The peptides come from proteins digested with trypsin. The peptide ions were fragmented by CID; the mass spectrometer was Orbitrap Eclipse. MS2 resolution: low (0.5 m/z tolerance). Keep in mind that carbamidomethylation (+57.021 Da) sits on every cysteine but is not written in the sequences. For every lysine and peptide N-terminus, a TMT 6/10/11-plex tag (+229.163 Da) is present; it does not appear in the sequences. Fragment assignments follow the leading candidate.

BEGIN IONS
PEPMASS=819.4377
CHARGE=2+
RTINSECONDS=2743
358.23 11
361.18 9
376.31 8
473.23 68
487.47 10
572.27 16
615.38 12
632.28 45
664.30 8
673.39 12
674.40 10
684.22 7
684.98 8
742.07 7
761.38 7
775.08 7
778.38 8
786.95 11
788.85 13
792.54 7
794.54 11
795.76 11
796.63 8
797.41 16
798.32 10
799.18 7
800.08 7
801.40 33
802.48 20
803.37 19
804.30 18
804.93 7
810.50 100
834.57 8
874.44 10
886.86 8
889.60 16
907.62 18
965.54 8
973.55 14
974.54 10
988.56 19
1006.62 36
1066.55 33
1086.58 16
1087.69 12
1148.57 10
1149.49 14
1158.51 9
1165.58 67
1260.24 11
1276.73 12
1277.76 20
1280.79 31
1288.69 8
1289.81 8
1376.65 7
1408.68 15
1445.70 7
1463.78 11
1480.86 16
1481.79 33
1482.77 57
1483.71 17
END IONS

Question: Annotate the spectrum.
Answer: 358.23 = b1; 361.18 = y3; 473.23 = b2; 572.27 = b3; 615.38 = y6-NH3; 632.28 = y6; 673.39 = b4; 792.54 = a5; 801.40 = y8-NH3; 810.50 = p-H2O(2+); 889.60 = b6-H2O; 907.62 = b6; 965.54 = y9; 988.56 = b7-H2O; 1006.62 = b7; 1066.55 = y10; 1086.58 = b8-NH3; 1087.69 = b8-NH3 isotope; 1148.57 = y11-NH3; 1165.58 = y11; 1277.76 = b10; 1280.79 = y12; 1445.70 = b12-H2O; 1463.78 = b12

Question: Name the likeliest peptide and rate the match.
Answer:
* QDVTFSVPSSSVR	firm